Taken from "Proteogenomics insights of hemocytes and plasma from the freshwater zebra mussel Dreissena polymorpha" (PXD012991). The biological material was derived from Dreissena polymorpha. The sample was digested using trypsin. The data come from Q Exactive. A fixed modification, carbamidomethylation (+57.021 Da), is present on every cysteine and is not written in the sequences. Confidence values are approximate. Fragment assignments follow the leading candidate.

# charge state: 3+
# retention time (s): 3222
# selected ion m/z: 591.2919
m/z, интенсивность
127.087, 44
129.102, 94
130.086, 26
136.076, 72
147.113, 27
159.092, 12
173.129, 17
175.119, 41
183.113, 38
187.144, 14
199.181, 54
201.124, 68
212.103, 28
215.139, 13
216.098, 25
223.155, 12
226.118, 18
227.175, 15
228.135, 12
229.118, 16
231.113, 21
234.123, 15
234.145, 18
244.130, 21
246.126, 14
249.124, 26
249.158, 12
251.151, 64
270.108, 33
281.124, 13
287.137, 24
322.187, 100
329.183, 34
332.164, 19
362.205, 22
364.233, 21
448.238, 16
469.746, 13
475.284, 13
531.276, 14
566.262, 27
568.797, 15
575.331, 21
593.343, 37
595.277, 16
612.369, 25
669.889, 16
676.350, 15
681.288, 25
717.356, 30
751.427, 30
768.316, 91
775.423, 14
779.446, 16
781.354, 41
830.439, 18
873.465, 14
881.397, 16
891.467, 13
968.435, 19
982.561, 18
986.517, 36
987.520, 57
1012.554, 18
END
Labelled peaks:
mz,ion
175.119,y1
223.155,a2
251.151,b2
322.187,y2
364.233,b3
566.262,y4
575.331,b6-H2O
593.343,b6
681.288,y5
768.316,y6
873.465,b9-H2O
881.397,y7
891.467,b9
968.435,y8
987.520,b10-NH3
Suggested sequence: LHLGATPNSLSDEDFR (99%)
Modifications: none
Elemental formula: C76H118N22O27
Intensity explained: 31%
Backbone bonds with an ion: 10 of 15
Protein: vesicle-fusing ATPase (DPMN_176516, A0A9D4E720)
Organism: Dreissena polymorpha
Observed mass: 1770.854 Da